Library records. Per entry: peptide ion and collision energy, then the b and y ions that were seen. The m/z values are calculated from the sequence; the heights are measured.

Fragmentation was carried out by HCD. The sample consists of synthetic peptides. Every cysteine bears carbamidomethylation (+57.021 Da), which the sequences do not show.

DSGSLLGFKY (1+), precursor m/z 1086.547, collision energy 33
BEGIN PEAKS
310.176 ... 76 "y2"
347.120 ... 70 "b4"
457.245 ... 18 "y3"
460.204 ... 56 "b5"
514.266 ... 100 "y4"
627.350 ... 45 "y5"
630.309 ... 29 "b7"
971.520 ... 19 "y9"
END PEAKS

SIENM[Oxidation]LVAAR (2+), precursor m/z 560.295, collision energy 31
BEGIN PEAKS
175.119 ... 25 "y1"
201.123 ... 71 "b2"
246.156 ... 23 "y2"
317.193 ... 93 "y3"
330.166 ... 11 "b3"
338.694 ... 5 "y6^2"
395.716 ... 6 "y7^2"
416.262 ... 71 "y4"
444.209 ... 6 "b4"
460.237 ... 5 "y8^2"
516.779 ... 3 "y9^2"
529.346 ... 67 "y5"
591.244 ... 8 "b5"
676.381 ... 26 "y6"
704.328 ... 2 "b6"
790.424 ... 59 "y7"
919.467 ... 100 "y8"
END PEAKS

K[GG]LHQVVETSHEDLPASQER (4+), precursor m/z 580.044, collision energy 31
BEGIN PEAKS
175.119 ... 10 "y1"
247.148 ... 1 "b3^2"
260.130 ... 6 "y4^2"
304.162 ... 8 "y2"
311.177 ... 11 "b4^2"
344.175 ... 70 "y6^2"
356.229 ... 4 "b2"
360.711 ... 17 "b5^2"
400.717 ... 1 "y7^2"
410.245 ... 9 "b6^2"
425.226 ... 2 "b10^3"
432.220 ... 16 "y3"
468.241 ... 2 "b11^3"
474.767 ... 4 "b7^2"
493.288 ... 10 "b3"
506.583 ... 21 "b12^3"
519.252 ... 79 "y4"
544.278 ... 3 "b13^3"
590.289 ... 61 "y5"
591.281 ... 28 "y10^2"
621.347 ... 9 "b4"
629.318 ... 1 "b16^3"
634.797 ... 5 "y11^2"
637.336 ... 3 "b10^2"
654.649 ... 14 "y17^3"
685.321 ... 13 "y12^2"
687.342 ... 100 "y6"
692.343 ... 3 "y18^3"
701.857 ... 4 "b11^2"
720.415 ... 14 "b5"
749.842 ... 34 "y13^2"
759.371 ... 88 "b12^2"
799.376 ... 32 "y14^2"
815.913 ... 65 "b13^2"
819.484 ... 4 "b6"
848.910 ... 11 "y15^2"
899.958 ... 3 "b15^2"
912.940 ... 5 "y16^2"
915.453 ... 14 "y8"
948.526 ... 2 "b7"
981.469 ... 2 "y17^2"
1044.496 ... 10 "y9"
END PEAKS

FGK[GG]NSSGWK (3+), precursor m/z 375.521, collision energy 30
BEGIN PEAKS
147.113 ... 73 "y1"
195.610 ... 10 "y3^2"
205.097 ... 18 "b2"
239.126 ... 3 "y4^2"
282.642 ... 5 "y5^2"
333.192 ... 35 "y2"
390.214 ... 100 "y3"
447.235 ... 21 "b3"
460.733 ... 18 "y7^2"
477.246 ... 87 "y4"
489.244 ... 7 "y8^2"
564.278 ... 47 "y5"
678.321 ... 71 "y6"
920.458 ... 7 "y7"
END PEAKS

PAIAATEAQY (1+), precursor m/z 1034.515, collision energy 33
BEGIN PEAKS
169.097 ... 20 "b2"
282.181 ... 77 "b3"
310.140 ... 13 "y2"
353.218 ... 100 "b4"
381.177 ... 8 "y3"
424.255 ... 46 "b5"
510.219 ... 2 "y4"
525.303 ... 20 "b6"
611.267 ... 3 "y5"
654.346 ... 37 "b7"
725.383 ... 19 "b8"
753.341 ... 1 "y7"
853.441 ... 7 "b9"
END PEAKS